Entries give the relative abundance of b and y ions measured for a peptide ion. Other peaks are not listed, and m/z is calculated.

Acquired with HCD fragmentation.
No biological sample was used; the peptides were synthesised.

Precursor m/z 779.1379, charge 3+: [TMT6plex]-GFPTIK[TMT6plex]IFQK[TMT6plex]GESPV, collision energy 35
215.139 61 y2
287.192 51 b1
302.171 16 y3
434.260 98 b2
551.855 73 b6^2+
608.397 61 b7^2+
632.361 24 b4
681.931 27 b8^2+
745.445 29 b5
745.960 33 b9^2+
795.985 27 y10^2+
845.493 41 y6
852.527 18 y11^2+
903.050 16 y12^2+
951.577 100 y13^2+
973.552 24 y7
1017.621 14 b12^2+
1025.111 8 y14^2+
1061.137 14 b13^2+
1102.703 10 b6
1120.620 35 y8
1233.704 20 y9

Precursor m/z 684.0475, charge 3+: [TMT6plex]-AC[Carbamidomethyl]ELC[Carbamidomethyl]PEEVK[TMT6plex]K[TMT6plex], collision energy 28
301.207 44 b1
367.270 18 y2^2+
376.276 41 y1
416.805 67 y3^2+
461.238 12 b2
481.326 90 y4^2+
590.281 53 b3
594.374 100 y6^2+
674.389 72 y7^2+
703.365 53 b4
730.931 44 y8^2+
733.534 24 y2
795.452 13 y9^2+
832.602 11 y3
837.933 42 b10^2+
863.395 50 b5
875.468 60 y10^2+
961.645 8 y4
1089.491 14 b7
1187.740 21 y6
1218.533 14 b8

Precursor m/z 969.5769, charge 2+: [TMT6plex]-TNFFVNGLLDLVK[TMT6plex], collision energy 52
331.218 54 b1
376.276 40 y1
445.261 100 b2
475.344 13 y2
588.428 9 y3
592.329 63 b3
703.455 2 y4
739.398 31 b4
838.466 8 b5
952.509 6 b6
1009.530 4 b7

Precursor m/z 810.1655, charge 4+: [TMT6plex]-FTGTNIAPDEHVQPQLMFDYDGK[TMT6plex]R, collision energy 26
175.119 13 y1
295.203 42 y3^2+
352.716 2 y4^2+
377.239 7 b1
434.248 40 y5^2+
478.286 4 b2
491.761 2 y6^2+
535.308 7 b3
565.296 3 y7^2+
589.398 30 y3
630.816 6 y8^2+
636.355 14 b4
655.007 6 y14^3+
687.358 7 y9^2+
698.021 3 y15^3+
704.425 3 y4
706.854 25 b11^2+
750.398 79 b5
751.387 32 y10^2+
756.388 8 b12^2+
768.714 12 y17^3+
792.393 5 y18^3+
799.914 100 y11^2+
820.418 10 b13^2+

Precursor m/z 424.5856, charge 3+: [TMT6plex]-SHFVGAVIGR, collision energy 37
175.119 11 y1
227.634 15 b2^2+
232.140 6 y2
301.168 7 b3^2+
317.202 20 b1
345.224 10 y3
379.213 5 b5^2+
444.293 8 y4
454.261 100 b2
515.330 7 y5
572.352 58 y6
601.330 11 b3
671.420 16 y7
757.419 1 b5
818.488 2 y8

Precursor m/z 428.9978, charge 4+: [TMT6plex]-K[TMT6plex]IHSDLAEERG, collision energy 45
181.095 2 y3^2+
232.140 19 y2
279.862 8 b3^3+
294.218 87 b1^2+
308.873 5 b4^3+
347.215 13 b5^3+
350.760 100 b2^2+
361.183 42 y3
419.289 28 b3^2+
462.805 6 b4^2+
490.226 31 y4
520.319 36 b5^2+
561.263 42 y5
587.428 12 b1
674.347 13 y6

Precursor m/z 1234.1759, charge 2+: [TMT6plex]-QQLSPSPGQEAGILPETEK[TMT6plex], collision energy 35
358.229 27 b1
376.276 26 y1
486.287 46 b2
505.318 9 y2
599.371 45 b3
606.366 21 y3
686.403 62 b4
735.409 2 y4
783.456 2 b5
799.435 2 y13^2+
832.461 100 y5
870.488 29 b6
891.478 1 y15^2+
945.545 32 y6
1024.562 4 b8
1058.630 4 y7
1115.651 15 y8
1152.621 6 b9
1186.688 12 y9
1281.664 8 b10
1315.731 6 y10
1352.701 6 b11
1409.722 10 b12
1443.789 1 y11
1500.811 2 y12
1522.806 11 b13
1597.864 13 y13
1635.890 9 b14
1684.896 2 y14
1781.948 11 y15
1868.980 4 y16

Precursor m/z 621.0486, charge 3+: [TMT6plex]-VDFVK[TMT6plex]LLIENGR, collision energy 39
175.119 33 y1
232.140 28 y2
329.239 34 b1
346.183 62 y3
444.266 85 b2
475.226 14 y4
524.334 79 b5^2+
580.876 83 b6^2+
586.372 16 y8^2+
588.310 22 y5
591.334 20 b3
635.906 12 y9^2+
637.418 100 b7^2+
690.402 11 b4
693.960 39 b8^2+
701.394 18 y6
709.440 72 y10^2+
758.481 37 b9^2+
766.954 34 y11^2+
814.478 15 y7
815.503 16 b10^2+
844.013 22 b11^2+
1171.736 3 y8

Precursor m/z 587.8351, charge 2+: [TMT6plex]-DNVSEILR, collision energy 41
175.119 80 y1
288.203 8 y2
345.197 23 b1
401.287 23 y3
459.240 29 b2
558.308 27 b3
617.362 14 y5
645.341 26 b4
716.430 8 y6
774.383 100 b5
830.473 41 y7
887.467 22 b6
1000.551 8 b7

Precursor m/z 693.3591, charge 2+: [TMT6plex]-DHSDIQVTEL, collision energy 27
261.145 4 y2
362.192 12 y3
399.203 6 b5^2+
461.261 4 y4
463.232 100 b6^2+
482.256 2 b2
512.767 53 b7^2+
563.291 27 b8^2+
569.288 1 b3
589.319 3 y5
627.812 27 b9^2+
797.399 16 b5
925.458 17 b6
1024.526 18 b7
1125.574 3 b8

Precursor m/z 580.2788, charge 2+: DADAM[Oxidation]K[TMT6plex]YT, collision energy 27
187.071 45 b2
283.129 33 y2
302.098 81 b3
373.135 32 b4
429.733 16 y5^2+
439.218 79 b6^2+
520.171 24 b5
520.750 46 b7^2+
640.387 100 y3
787.422 65 y4
858.459 26 y5
877.429 41 b6
973.486 24 y6

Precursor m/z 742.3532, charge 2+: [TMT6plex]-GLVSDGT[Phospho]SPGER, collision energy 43
175.119 99 y1
287.192 64 b1
304.162 8 y2
400.276 100 b2
458.236 46 y4
499.344 58 b3
545.268 28 y5
586.376 18 b4
701.403 60 b5
758.425 9 b6